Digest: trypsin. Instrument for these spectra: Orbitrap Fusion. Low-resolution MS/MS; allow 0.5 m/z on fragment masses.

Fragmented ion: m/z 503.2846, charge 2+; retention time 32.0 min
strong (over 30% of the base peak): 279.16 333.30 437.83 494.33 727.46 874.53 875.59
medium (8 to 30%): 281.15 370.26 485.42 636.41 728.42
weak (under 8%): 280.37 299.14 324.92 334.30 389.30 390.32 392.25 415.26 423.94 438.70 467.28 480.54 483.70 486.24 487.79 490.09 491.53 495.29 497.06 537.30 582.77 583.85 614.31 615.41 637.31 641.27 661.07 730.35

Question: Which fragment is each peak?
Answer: 279.16 y2; 392.25 y3; 636.41 y5; 370.26 b3; 485.42 b4; 614.31 b5; 727.46 b6; 874.53 b7; 437.83 b7^2; 467.28 b4-H2O; 494.33 precursor-H2O^2; 615.41 b5 13C; 637.31 y5 13C; 728.42 b6 13C; 875.59 b7 13C

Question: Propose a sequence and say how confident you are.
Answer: KLQDELFI
Conf.: near certain, 99%